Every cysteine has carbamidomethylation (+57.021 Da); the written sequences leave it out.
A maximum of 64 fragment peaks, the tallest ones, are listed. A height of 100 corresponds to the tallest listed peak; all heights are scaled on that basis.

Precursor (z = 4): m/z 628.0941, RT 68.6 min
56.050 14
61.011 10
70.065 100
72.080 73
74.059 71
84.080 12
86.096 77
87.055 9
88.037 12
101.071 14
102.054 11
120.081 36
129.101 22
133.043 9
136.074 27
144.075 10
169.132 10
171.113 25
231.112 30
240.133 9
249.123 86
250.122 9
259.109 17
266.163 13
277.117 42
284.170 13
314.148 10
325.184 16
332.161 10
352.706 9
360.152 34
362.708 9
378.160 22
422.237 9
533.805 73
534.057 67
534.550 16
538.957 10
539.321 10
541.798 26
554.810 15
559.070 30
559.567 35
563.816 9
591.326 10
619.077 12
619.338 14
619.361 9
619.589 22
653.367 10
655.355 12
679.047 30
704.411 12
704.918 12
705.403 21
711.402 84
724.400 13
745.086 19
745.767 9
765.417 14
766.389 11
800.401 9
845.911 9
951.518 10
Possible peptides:
1. EFTPPVQAAYQKVVAGVANALAHK, 90%
Modifications: none
Elemental formula: C115H181N31O32
Explained intensity: 58%
Backbone bonds with an ion: 9 of 23
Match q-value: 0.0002
From protein: Hemoglobin subunit beta (HBB, P68871)
Position in protein: 122-145
Taxon: Homo sapiens
Observed mass: 2508.347 Da
Annotation:
mz,ion
74.059,y1²⁺
284.170,y2
539.321,y5
653.367,y6
724.400,y7
362.708,y7²⁺
951.518,y10
679.047,y20³⁺
711.402,y21³⁺
745.086,y22³⁺
277.117,b2
378.160,b3
129.101,y1-H2O
259.109,b2-H2O
360.152,b3-H2O
102.054,a1
249.123,a2
325.184,internal PVQ
422.237,internal PPVQ
70.065,immonium P
72.080,immonium V
84.080,immonium K-NH3
86.096,immonium L/I
87.055,immonium N
101.071,immonium Q
120.081,immonium F
136.074,immonium Y

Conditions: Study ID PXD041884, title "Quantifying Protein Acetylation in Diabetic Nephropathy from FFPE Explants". The biological source of the sample is Homo sapiens. Recorded for this sample: material: kidney explant tissue (formalin-fixed paraffin-embedded); clinical group: diabetic kidney disease. The enzyme used for digestion was trypsin. Data were collected with CID fragmentation on 6550 iFunnel Q-TOF LC/MS.